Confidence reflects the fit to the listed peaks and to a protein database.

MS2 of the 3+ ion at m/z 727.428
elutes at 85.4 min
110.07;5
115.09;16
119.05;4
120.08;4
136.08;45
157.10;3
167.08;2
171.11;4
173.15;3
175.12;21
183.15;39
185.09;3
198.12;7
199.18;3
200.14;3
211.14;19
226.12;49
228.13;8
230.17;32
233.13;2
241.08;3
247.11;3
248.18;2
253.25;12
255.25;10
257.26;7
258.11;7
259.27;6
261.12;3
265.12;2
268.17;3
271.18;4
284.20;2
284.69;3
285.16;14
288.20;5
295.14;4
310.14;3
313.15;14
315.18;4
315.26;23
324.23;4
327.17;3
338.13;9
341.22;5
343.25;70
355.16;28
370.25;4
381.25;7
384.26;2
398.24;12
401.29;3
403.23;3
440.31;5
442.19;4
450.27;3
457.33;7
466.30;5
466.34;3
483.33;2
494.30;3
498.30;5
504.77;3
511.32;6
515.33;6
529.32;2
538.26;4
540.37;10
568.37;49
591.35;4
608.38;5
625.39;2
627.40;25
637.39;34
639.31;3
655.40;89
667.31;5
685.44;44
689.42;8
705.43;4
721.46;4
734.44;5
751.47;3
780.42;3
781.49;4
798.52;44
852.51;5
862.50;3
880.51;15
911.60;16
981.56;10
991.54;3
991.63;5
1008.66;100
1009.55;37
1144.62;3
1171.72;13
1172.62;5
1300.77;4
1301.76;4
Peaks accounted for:
ion	m/z
y1	175.12
y2	288.20
y3	401.29
y4	515.33
y6	685.44
y7	798.52
y8	911.60
y9	1008.66
y10	1171.72
y11	1300.77
b1	343.25
b2	440.31
b3	568.37
b4	655.40
b6	880.51
b7	1009.55
b8	1172.62
y2-NH3	271.18
y3-NH3	384.26
y4-NH3	498.30
y7-NH3	781.49
y9-NH3	991.63
b4-H2O	637.39
b5-H2O	734.44
b6-H2O	862.50
b7-H2O	991.54
a1	315.26
a3	540.37
a4	627.40
a6	852.51
a7	981.56
a8	1144.62
internal-SP-CO	157.10
internal-SP-H2O	167.08
internal-LG	171.11
internal-PI-CO	183.15
internal-SP	185.09
internal-PQ-CO	198.12
internal-LN-CO	200.14
internal-PI	211.14
internal-PQ	226.12
internal-LN	228.13
internal-YP-CO	233.13
internal-QE	258.11
internal-YP	261.12
internal-ILG	284.20
internal-GLN	285.16
internal-PQS-H2O	295.14
internal-PQS	313.15
internal-PIL	324.23
internal-LNL	341.22
internal-PQE	355.16
internal-PILG	381.25
internal-LGLN	398.24
internal-SPQE	442.19
internal-PQSPQ	538.26
internal-PILGLN	608.38
internal-PQSPQE	667.31
Y immonium	136.08
intact tag	230.17
y11+i	1301.76
Candidate: (tmt)-LPQSPQEYPILGLNLLR
Certainty: 0.99
Close rivals: -
Mods: a TMT 6/10/11-plex tag on the N-terminus
Molecular formula: C98[13C]4H167N24[15N]O27
Calculated monoisotopic mass: 2179.2568 Da

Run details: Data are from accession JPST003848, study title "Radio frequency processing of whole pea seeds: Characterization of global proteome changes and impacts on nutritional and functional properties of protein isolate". The biological source of the sample is Lathyrus oleraceus subsp. oleraceus. Digestion enzyme: trypsin. Instrument = Q Exactive.